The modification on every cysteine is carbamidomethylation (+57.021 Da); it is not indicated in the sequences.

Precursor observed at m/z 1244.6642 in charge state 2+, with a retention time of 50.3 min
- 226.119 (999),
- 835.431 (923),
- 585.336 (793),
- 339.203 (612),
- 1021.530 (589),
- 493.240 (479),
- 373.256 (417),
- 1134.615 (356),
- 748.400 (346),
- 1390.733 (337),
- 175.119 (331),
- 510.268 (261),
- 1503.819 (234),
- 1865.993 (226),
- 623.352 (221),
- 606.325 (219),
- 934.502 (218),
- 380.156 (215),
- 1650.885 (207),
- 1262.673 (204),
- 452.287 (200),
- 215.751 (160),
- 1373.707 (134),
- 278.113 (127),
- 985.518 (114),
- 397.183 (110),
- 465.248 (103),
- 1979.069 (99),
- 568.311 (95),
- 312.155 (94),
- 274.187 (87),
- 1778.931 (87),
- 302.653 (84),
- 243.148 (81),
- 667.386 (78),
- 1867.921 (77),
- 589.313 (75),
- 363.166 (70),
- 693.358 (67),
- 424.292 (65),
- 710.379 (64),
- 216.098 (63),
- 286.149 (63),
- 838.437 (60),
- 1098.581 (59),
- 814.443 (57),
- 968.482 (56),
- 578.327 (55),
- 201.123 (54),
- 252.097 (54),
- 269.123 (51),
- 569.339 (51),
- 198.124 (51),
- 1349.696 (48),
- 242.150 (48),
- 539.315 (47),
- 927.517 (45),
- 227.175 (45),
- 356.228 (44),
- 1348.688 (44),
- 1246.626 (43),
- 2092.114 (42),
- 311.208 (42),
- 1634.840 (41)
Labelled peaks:
175.119 → y1 +R
274.187 → y2 +V
373.256 → y3 +V
585.336 → y5 +PD
748.400 → y6 +Y
835.431 → y7 +S
934.502 → y8 +V
1021.530 → y9 +S
1134.615 → y10 +L
1262.673 → y11 +Q
1390.733 → y12 +Q
1503.819 → y13 +I
1650.885 → y14 +F
1778.931 → y15 +Q
1865.993 → y16 +S
1979.069 → y17 +L
269.123 → b3 +GNP
397.183 → b4 +Q
510.268 → b5 +L
623.352 → b6 +L
710.379 → b7 +S
838.437 → b8 +Q
985.518 → b9 +F
356.228 → y3-NH3
568.311 → y5-NH3
1373.707 → y12-NH3
252.097 → b3-NH3
380.156 → b4-NH3
493.240 → b5-NH3
606.325 → b6-NH3
693.358 → b7-NH3
968.482 → b9-NH3
198.124 → internal PQ-CO
201.123 → internal LS
216.098 → internal SQ
226.119 → internal PQ
227.175 → internal LL
242.150 → internal QL
312.155 → internal PDV
339.203 → internal PQL
363.166 → internal SQF
452.287 → internal PQLL
539.315 → internal PQLLS
Putative IDs:
1. GNPQLLSQFIQQLSVSYPDVVR	confident
PTMs: none
Elemental formula: C112H178N30O34
Monoisotopic mass: 2487.3122 Da
Error: +0.7 ppm
Cleavages seen: 18 of 21
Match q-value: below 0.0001
Source protein: UV excision repair protein RAD23 (EmuJ_000444000, A0A068XXQ2)
Position in protein: 234-255
Species: Echinococcus multilocularis
Measured neutral mass: 2487.314 Da
Order taken from the database: G1-P3, P18-D19

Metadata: Species of origin: Echinococcus multilocularis. Digestion: trypsin. Fragmented by HCD.